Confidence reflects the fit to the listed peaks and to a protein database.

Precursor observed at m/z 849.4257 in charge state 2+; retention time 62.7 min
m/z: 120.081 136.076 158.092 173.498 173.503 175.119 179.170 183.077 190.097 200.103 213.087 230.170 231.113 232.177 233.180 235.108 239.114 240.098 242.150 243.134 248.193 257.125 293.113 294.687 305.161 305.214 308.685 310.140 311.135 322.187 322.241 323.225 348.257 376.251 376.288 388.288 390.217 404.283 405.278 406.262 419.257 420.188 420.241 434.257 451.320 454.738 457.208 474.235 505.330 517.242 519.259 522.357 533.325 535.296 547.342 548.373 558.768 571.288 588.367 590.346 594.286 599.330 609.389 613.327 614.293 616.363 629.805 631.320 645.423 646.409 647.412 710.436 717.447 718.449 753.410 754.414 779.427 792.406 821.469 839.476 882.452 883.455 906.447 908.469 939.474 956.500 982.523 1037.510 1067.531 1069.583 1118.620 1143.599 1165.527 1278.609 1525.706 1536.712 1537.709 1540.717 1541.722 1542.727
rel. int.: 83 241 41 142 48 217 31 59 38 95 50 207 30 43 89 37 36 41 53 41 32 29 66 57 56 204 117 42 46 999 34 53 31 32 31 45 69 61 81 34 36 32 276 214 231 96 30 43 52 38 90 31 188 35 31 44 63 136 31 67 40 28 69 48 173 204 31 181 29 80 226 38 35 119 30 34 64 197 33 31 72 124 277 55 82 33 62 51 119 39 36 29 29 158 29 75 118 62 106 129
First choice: [+304.2071]-DLGSDFQPPDFR
Assignment confidence: 99%
Modified residues: a TMTpro tag on the N-terminus
Elemental formula: C70[13C]7H113N17[15N]2O24
Theoretical neutral mass: 1696.8381 Da
Matched intensity: 40%
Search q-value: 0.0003
Neutral mass: 1696.837 Da
Order not fixed by the main ion series: S4-D5, P8-D10
Ions assigned:
imm(F) 120.081
y_1-NH3 158.092
y_1 175.119
y_2-NH3 305.161
tag ion 305.214
int(PPD) 310.140
y_2 322.187
y_3-NH3 420.188
b_1 420.241
int(PPDF) 457.208
a_2 505.330
y_4-NH3 517.242
b_2 533.325
b_3 590.346
y_5-NH3 614.293
y_5 631.320
b_5 792.406
y_7 906.447
b_6 939.474
b_7 1067.531
y_10 1165.527
y_11 1278.609

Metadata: The material is from Rattus norvegicus. Recorded for this sample: material: whole brain. Protein cleavage by trypsin. Mass spectrometer: Orbitrap Fusion. Fragmentation method: HCD.